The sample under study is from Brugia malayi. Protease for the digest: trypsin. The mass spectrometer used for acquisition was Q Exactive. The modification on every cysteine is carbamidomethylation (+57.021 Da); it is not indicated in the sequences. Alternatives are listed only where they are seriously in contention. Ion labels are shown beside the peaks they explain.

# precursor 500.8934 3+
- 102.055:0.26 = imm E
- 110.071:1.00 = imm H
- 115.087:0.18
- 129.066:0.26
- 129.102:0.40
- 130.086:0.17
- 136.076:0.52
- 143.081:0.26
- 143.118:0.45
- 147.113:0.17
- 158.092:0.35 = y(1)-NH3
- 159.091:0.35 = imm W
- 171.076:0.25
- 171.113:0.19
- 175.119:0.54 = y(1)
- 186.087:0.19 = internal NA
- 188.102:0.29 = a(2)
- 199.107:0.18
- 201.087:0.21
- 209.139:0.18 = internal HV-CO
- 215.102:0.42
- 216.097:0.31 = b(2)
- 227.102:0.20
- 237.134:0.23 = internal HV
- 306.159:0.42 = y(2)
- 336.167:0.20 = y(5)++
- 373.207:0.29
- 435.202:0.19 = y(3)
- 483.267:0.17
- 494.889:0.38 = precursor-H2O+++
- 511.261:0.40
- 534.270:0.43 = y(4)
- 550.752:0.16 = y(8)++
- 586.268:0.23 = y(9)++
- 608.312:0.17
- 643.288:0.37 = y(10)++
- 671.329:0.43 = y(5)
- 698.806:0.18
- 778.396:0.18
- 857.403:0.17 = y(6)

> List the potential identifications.
NTNANEWHVEMR
Reliability: 0.99
Could also be: none
Probable co-eluting peptide: RPQEPIYLEPEK (3+, m/z 500.27): y(1) 147.113, y(3) 373.207, b(4) 511.261, b(5) 608.312, y(6) 778.396